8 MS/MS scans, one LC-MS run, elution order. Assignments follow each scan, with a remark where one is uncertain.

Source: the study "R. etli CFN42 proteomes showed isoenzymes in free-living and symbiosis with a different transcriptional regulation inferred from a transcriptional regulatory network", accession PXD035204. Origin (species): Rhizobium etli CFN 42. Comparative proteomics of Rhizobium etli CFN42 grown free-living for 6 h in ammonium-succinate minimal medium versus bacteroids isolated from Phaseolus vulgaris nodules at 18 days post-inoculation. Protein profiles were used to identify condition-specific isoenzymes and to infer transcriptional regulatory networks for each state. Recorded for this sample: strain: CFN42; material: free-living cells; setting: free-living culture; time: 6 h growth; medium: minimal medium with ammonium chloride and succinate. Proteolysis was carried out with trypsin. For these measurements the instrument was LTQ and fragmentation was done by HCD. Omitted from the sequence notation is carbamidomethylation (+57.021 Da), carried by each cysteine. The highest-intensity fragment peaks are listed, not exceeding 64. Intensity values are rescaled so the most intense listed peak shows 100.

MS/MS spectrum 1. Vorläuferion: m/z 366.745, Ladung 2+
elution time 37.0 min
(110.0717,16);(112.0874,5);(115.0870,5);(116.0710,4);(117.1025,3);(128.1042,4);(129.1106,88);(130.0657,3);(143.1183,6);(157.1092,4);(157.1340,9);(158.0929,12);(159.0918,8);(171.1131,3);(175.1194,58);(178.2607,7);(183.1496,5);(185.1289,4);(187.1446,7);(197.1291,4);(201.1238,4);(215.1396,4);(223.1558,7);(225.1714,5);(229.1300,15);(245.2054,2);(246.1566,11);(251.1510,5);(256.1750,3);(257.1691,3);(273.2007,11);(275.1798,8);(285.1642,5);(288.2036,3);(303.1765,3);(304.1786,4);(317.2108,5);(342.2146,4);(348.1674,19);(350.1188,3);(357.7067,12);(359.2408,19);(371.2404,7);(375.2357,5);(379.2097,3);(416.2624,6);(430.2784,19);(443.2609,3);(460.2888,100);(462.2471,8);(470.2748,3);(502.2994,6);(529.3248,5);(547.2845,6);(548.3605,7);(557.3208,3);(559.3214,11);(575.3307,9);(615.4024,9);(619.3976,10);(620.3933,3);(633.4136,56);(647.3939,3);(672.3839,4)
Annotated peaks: none
Match: no reliable match

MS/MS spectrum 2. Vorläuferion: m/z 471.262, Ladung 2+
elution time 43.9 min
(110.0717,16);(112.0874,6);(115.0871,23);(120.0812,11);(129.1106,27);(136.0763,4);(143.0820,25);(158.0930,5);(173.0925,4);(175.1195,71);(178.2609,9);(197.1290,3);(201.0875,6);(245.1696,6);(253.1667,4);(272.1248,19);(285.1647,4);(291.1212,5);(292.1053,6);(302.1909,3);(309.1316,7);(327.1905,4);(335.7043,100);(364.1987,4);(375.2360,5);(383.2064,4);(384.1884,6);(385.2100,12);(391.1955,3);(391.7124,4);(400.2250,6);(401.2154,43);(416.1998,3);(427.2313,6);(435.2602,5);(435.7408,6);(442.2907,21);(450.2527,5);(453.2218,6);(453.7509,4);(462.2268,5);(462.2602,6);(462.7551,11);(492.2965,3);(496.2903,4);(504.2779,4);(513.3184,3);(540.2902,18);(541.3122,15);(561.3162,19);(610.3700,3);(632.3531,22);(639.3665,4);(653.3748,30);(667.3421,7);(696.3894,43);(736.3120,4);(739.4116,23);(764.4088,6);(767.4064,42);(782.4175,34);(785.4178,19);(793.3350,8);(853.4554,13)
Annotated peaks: none
Match: no confident match

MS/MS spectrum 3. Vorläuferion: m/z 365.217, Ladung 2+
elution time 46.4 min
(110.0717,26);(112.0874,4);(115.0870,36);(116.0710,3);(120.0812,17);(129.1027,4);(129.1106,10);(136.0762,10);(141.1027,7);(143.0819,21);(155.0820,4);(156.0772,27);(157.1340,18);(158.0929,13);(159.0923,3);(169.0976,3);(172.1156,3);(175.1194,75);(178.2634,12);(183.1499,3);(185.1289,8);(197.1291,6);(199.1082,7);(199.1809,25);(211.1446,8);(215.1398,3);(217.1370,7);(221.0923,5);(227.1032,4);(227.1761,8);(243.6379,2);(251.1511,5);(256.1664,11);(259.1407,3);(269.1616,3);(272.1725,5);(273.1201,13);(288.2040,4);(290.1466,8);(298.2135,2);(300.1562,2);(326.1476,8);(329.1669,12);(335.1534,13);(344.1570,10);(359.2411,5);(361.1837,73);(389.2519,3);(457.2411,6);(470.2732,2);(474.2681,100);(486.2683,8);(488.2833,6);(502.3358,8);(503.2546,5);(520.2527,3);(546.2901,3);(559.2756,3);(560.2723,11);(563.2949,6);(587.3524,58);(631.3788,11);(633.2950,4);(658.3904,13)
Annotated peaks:
- y1, 175.1194
- y2, 288.2040
- y4, 474.2681
- y5, 587.3524
- y6, 658.3904
- b2, 143.0819
- b3, 256.1664
- y1-NH3, 158.0929
- y4-NH3, 457.2411
- a2, 115.0870
- int. AI-CO, 157.1340
- int. AI, 185.1289
- int. IAD, 300.1562
- imm. R-NH3, 112.0874
Match: AAIADLR
Reliability: tentative, 40%
Competing matches: AALEVAR - speculative, 15%
Different peptides fit this precursor.

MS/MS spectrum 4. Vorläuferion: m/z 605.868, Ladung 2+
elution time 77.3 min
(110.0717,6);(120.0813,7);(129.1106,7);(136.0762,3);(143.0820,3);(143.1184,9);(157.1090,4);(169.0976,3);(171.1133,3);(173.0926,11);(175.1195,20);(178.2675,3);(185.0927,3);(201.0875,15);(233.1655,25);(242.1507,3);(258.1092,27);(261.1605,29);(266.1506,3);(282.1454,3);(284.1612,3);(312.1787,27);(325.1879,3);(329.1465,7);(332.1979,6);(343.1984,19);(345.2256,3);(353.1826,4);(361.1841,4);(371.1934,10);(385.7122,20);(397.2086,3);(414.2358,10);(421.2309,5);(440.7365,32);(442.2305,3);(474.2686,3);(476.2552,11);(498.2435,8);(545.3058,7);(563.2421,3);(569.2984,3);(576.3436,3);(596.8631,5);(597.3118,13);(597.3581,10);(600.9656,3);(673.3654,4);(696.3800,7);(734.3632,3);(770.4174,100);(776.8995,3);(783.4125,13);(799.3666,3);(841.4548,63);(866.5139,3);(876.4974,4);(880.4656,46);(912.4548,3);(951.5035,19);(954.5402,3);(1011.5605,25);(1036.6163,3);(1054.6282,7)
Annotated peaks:
- y1, 175.1195
- y3, 345.2256
- y4, 474.2686
- y10, 1054.6282
- b8, 866.5139
- b10, 1036.6163
- y1-H2O, 157.1090
- y8-NH3 2+, 414.2358
- prec-H2O 2+, 596.8631
- prec-NH3 2+, 597.3581
Match: RPLALVSEAVR
Reliability: tentative, 45%
Likely co-fragmented peptide: AEGIAPQALADR (2+, m/z 606.32): b2 201.0875, b3 258.1092, y3 361.1841, b4 371.1934, b5 442.2305, y5 545.3058, y6 673.3654, y7 770.4174, y8 841.4548, y9 954.5402, y10 1011.5605

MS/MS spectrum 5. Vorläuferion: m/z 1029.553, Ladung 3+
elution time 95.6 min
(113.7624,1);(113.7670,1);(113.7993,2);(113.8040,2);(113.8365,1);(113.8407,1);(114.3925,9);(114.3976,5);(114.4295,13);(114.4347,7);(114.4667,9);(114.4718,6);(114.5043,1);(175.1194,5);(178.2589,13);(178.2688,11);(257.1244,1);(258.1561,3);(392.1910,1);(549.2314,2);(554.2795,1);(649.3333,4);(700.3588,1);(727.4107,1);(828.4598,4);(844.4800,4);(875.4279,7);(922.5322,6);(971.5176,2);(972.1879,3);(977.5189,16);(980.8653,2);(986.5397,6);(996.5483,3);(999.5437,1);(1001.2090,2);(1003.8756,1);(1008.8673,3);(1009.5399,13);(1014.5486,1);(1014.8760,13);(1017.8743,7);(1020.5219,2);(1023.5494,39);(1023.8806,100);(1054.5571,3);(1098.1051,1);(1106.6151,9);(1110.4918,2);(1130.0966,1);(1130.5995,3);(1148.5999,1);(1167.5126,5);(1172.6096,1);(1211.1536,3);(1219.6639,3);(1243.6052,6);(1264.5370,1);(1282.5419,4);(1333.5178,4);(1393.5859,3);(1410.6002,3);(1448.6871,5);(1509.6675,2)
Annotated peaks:
- y1, 175.1194
- y7, 727.4107
- y8, 828.4598
- y10, 1054.5571
- y16 2+, 844.4800
- y17 2+, 922.5322
- y21 2+, 1106.6151
- y23 2+, 1219.6639
- y27 3+, 986.5397
- b5, 649.3333
- b7, 875.4279
- b11, 1243.6052
- b12 2+, 700.3588
- b20 2+, 1130.0966
- y21-NH3 2+, 1098.1051
- y23-NH3 2+, 1211.1536
- prec-H2O 3+, 1023.5494
- prec-NH3 3+, 1023.8806
- b20 2+ iso1, 1130.5995
Match: ESLYRPEPAAERPIAVPRPETPPVSTAR
Reliability: good, 90%
Modifications: none
Bond coverage: 9 of 27
Residues the ladder does not order: S2-R5, P6-E7, P8-E11, P13-R18, P19-E20, P22-A27

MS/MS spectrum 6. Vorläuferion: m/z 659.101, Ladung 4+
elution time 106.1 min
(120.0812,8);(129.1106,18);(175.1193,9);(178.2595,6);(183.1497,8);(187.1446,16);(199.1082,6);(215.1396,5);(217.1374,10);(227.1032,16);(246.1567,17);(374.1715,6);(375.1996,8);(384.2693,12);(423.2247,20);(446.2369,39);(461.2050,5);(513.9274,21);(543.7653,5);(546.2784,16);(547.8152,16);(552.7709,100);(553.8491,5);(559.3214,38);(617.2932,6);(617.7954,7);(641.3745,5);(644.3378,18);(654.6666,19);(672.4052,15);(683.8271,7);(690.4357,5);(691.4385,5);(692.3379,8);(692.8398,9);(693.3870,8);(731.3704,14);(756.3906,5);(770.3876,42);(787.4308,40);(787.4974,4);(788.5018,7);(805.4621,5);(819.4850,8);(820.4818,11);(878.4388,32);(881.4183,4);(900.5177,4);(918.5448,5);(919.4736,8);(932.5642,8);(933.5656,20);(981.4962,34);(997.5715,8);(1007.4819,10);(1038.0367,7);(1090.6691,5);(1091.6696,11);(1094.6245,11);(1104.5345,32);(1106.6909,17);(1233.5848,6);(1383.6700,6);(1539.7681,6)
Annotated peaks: none
Match: no reliable match

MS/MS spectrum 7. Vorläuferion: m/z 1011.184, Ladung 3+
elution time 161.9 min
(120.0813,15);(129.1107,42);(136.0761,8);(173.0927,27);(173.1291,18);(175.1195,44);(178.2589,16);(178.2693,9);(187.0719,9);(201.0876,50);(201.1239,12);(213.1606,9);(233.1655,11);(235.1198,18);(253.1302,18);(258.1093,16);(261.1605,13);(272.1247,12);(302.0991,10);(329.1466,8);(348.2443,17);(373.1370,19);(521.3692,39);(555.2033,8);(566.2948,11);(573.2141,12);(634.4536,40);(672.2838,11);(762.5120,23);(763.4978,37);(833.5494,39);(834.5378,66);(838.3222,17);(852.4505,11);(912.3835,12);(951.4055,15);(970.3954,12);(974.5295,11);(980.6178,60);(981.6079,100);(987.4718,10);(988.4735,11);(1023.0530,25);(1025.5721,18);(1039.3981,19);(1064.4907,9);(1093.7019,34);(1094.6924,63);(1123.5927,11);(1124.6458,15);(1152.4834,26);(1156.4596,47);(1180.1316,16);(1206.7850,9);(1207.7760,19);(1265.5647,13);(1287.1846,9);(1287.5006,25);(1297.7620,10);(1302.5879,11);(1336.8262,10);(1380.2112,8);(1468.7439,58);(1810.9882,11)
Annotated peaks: none
Match: not identified

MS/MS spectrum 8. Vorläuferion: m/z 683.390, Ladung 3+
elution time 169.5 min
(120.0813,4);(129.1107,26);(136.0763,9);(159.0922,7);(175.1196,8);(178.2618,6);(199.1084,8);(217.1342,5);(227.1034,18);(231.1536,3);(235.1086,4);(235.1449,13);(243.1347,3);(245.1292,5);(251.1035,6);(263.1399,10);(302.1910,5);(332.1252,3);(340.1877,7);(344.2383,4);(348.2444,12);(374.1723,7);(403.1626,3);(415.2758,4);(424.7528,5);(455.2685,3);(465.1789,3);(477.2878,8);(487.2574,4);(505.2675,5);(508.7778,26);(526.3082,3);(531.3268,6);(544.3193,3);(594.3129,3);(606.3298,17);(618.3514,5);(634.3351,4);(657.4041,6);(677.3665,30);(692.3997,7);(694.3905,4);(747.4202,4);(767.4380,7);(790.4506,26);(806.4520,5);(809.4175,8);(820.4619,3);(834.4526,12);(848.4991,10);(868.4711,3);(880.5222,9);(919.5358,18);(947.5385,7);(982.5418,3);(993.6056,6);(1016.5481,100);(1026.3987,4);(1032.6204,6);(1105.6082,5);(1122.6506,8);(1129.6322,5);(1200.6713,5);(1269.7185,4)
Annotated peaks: none
Match: not identified
A peptide near this m/z would explain some peaks: DFSALSLMISQR (2+, m/z 684.35): y1 175.1196, y5 634.3351, y6 747.4202, y7 834.4526, y8 947.5385, y10 1105.6082